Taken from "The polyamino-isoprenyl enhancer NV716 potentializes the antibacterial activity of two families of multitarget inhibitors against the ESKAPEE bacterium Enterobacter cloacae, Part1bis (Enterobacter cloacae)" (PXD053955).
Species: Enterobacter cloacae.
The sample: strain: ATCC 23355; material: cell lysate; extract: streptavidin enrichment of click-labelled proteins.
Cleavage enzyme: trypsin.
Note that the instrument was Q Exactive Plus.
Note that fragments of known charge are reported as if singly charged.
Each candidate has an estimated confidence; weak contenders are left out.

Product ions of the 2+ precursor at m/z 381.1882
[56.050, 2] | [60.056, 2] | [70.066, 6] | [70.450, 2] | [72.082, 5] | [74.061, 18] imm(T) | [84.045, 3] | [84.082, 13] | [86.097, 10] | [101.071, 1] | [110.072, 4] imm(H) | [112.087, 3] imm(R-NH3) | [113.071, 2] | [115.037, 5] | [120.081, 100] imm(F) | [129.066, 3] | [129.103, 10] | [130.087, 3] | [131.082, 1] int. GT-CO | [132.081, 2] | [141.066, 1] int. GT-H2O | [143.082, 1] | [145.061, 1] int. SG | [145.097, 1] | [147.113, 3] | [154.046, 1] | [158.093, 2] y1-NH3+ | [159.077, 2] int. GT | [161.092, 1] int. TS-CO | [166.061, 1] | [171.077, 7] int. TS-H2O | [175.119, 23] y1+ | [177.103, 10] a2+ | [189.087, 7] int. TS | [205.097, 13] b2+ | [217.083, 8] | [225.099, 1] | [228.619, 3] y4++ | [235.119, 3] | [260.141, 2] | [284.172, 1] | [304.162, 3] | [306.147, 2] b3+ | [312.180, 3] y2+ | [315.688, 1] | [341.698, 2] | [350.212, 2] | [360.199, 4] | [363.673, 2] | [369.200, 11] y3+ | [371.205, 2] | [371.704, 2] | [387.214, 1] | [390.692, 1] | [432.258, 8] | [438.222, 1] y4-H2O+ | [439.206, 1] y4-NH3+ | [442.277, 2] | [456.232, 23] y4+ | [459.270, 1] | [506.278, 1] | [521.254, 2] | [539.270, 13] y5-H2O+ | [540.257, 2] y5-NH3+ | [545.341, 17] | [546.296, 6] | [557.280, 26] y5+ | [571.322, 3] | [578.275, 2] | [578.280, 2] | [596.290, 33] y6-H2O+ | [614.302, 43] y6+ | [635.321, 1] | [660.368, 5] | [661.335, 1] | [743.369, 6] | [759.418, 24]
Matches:
* FGTSGHR	secure, 99%
Chemical formula: C32H48N12O10
Calculated mass: 760.3616 Da
Intensity explained: 65%
Cleavages seen: 6 of 6
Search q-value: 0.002
Precursor neutral mass: 760.362 Da
Stretches of unproven order: none